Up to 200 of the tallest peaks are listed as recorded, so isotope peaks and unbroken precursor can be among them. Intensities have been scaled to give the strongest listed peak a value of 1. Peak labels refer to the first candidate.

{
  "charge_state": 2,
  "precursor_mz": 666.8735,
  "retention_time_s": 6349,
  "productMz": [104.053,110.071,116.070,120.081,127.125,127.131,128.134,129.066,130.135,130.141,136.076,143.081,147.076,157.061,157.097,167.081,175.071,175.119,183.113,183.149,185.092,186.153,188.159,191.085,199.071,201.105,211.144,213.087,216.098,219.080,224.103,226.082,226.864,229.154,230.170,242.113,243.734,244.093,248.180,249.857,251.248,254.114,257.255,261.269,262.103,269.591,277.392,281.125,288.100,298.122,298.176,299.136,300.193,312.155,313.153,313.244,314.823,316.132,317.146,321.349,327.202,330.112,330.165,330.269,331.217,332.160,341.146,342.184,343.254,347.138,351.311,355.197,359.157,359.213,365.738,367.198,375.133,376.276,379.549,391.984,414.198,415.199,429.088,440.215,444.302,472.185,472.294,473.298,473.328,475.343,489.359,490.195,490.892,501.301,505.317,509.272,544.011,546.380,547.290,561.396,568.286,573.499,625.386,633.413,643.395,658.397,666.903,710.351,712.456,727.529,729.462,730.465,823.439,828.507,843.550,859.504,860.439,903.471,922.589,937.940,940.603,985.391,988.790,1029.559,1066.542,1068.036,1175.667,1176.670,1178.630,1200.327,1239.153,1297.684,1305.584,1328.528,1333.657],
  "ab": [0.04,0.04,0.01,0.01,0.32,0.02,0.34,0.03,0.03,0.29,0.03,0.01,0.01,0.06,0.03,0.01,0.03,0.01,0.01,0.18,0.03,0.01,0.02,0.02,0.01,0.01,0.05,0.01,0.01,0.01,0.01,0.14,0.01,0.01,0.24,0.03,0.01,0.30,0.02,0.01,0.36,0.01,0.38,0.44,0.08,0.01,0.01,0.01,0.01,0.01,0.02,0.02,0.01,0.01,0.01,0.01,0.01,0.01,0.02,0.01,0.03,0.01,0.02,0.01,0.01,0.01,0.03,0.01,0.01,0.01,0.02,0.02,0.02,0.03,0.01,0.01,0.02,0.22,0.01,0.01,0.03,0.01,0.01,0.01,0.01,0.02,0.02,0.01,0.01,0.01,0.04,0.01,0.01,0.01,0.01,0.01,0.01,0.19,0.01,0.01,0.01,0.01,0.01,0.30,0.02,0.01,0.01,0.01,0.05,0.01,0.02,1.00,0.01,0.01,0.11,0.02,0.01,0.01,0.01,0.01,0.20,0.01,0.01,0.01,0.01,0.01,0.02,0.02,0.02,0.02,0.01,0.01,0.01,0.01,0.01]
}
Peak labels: y1+ +K(tmt) at 376.276; y2+ +L at 489.359; y3+ +G at 546.380; y4+ +S at 633.413; y5+ +P at 730.465; y5++ at 365.738; y6+ +L at 843.550; y7+ +P at 940.603; b2+ +SS at 175.071; b3+ +S at 262.103; b5+ +MP at 490.195; y5-H2O+ at 712.456; y7-H2O+ at 922.589; b2-H2O+ at 157.061; b3-H2O+ at 244.093; b4-H2O+ at 375.133; b5-H2O+ at 472.185; a2+ at 147.076; internal-PS-CO at 157.097; internal-PS-H2O at 167.081; internal-PL-CO at 183.149; internal-PS at 185.092; internal-SM-CO at 191.085; internal-PL at 211.144; internal-SM at 219.080; internal-PSG-H2O at 224.103; internal-PSG at 242.113; internal-SMP-H2O at 298.122; internal-LPS at 298.176; internal-SMP at 316.132; internal-MPL at 342.184; internal-LPSG at 355.197; Imm-M at 104.053; intact tag at 230.170; tag reporter at 127.125; tag reporter at 127.131; tag reporter at 128.134; tag reporter at 130.135; tag reporter at 130.141
Proposed sequence: SSSMPLPSGLK(tmt), high
Share of listed intensity explained: 64%
Backbone bonds with an ion: 9 of 10
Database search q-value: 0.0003
Species: Mytilus galloprovincialis

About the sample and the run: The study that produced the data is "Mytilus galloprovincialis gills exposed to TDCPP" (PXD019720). Taxonomy: Mytilus galloprovincialis. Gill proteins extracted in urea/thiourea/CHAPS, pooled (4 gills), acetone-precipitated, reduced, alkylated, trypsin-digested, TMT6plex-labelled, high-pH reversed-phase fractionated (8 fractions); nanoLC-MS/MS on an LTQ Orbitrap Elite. Sample details: run type: fraction series; material: gills; mixed conditions: control, solvent control (acetone) and TDCPP 10 µg/L at 7 and 28 days; extract: high pH reversed-phase peptide fraction; fraction: fraction 4. Digest: trypsin. Measurements were performed with LTQ Orbitrap Elite as the instrument.